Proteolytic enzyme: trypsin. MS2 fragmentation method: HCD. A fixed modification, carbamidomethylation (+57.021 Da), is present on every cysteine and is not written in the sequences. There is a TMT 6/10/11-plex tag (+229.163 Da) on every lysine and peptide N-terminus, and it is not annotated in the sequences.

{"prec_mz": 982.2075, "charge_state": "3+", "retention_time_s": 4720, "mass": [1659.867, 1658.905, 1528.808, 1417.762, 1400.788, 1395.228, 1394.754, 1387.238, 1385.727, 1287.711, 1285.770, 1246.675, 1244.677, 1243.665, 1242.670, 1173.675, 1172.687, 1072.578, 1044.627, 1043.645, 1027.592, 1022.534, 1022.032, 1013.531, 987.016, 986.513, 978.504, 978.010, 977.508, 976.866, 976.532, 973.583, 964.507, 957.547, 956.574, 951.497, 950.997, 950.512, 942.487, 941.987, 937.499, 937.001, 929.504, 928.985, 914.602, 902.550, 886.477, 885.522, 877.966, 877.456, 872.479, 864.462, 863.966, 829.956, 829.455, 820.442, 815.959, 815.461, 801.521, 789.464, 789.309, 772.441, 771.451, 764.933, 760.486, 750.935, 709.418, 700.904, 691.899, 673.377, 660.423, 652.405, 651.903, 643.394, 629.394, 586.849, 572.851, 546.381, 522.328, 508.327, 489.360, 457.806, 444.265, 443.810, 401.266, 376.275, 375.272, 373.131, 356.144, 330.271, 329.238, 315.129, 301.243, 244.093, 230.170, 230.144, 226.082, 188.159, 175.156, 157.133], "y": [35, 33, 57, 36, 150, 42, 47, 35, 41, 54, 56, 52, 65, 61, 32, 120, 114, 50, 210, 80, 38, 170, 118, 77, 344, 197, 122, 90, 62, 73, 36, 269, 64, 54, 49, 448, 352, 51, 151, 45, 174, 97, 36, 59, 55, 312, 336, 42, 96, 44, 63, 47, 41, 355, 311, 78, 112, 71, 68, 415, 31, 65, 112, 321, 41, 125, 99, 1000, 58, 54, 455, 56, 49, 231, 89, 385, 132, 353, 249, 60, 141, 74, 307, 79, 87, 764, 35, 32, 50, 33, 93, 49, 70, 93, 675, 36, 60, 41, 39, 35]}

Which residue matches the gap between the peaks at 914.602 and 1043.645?
The residue matching the gap of 129.043 is glutamate (E), residue mass 129.043.

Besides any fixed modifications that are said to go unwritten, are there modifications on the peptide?
No, nothing to report.

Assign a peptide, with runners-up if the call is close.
{"VDKIEELDQENEAALENGIK": 0.99}

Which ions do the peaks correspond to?
230.170 -> tag ion; 244.093 -> int(DQ); 301.243 -> a1; 315.129 -> int(NEA); 329.238 -> b1; 376.275 -> y1; 401.266 -> b3²⁺; 444.265 -> b2; 457.806 -> b4²⁺; 489.360 -> y2; 522.328 -> b5²⁺; 546.381 -> y3; 586.849 -> b6²⁺; 643.394 -> b7²⁺; 660.423 -> y4; 691.899 -> b8-H2O²⁺; 700.904 -> b8²⁺; 764.933 -> b9²⁺; 771.451 -> y5-H2O; 772.441 -> y5-NH3; 789.464 -> y5; 801.521 -> b3; 820.442 -> b10-H2O²⁺; 829.455 -> b10²⁺; 829.956 -> b10²⁺ 13C; 877.966 -> b11-NH3²⁺; 885.522 -> y6-NH3; 886.477 -> b11²⁺; 902.550 -> y6; 914.602 -> b4; 941.987 -> b12-H2O²⁺; 942.487 -> b12-NH3²⁺; 950.997 -> b12²⁺; 951.497 -> b12²⁺ 13C; 973.583 -> y7; 976.532 -> p-NH3³⁺; 976.866 -> p-NH3³⁺ 13C; 977.508 -> b13-H2O²⁺; 978.010 -> b13-NH3²⁺; 978.504 -> b13-NH3²⁺ 13C; 986.513 -> b13²⁺; 987.016 -> b13²⁺ 13C; 1013.531 -> b14-NH3²⁺; 1022.032 -> b14²⁺; 1022.534 -> b14²⁺ 13C; 1027.592 -> y8-NH3; 1043.645 -> b5; 1044.627 -> y8; 1172.687 -> b6; 1173.675 -> y9; 1242.670 -> y18-NH3²⁺; 1285.770 -> b7; 1287.711 -> y10; 1400.788 -> b8

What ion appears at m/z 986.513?
That's b13²⁺ at m/z 986.513, in other words the first 13 residues (VDKIEELDQENEA), charge 2+.

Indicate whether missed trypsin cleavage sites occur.
Yes: after K3 (1 in all).